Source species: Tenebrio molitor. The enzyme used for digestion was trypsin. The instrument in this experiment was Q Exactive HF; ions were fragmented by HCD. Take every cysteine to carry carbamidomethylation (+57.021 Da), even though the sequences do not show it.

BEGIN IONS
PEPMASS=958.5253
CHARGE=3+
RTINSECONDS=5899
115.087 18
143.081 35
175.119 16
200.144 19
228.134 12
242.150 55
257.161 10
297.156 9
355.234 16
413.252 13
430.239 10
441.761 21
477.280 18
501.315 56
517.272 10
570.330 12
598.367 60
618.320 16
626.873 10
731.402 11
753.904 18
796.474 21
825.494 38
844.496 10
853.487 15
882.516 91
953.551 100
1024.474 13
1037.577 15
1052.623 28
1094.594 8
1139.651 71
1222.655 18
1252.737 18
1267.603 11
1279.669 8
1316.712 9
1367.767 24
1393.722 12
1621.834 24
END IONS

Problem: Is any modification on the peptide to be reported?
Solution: Yes - carbamylation on the N-terminus.

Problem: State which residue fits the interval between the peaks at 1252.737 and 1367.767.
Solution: Between the peaks lies a gap of 115.030, matching aspartate (D), for which the residue mass is 115.027.

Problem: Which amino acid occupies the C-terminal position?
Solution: Residue: arginine (R).

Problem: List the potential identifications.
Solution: (carb)-VVISRPTGPSGQGNLDISVAGPNIPTKR, probability 90%

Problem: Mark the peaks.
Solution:
| m/z | ion |
|---|---|
| 953.551 | y9 |
| 882.516 | y8 |
| 1139.651 | y11 |
| 598.367 | b5 |
| 501.315 | y4 |
| 242.150 | b2 |
| 825.494 | y7 |
| 143.081 | b1 |
| 1052.623 | y10 |
| 1367.767 | y13 |
| 1621.834 | b16 |
| 796.474 | b7 |
| 441.761 | y8++ |
| 753.904 | b15++ |
| 1222.655 | b12 |
| 1252.737 | y12 |
| 477.280 | y9++ |
| 115.087 | a1 |
| 355.234 | b3 |
| 175.119 | y1 |
| 853.487 | b8 |
| 1037.577 | b10 |
| 413.252 | y7++ |
| 228.134 | int(NL) |
| 570.330 | y11++ |
| 1393.722 | b14 |
| 626.873 | y12++ |
| 1316.712 | y26++ |
| 1094.594 | b11 |
| 1279.669 | b13 |

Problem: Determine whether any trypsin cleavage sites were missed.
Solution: No cut occurred after K27, so the count is 1.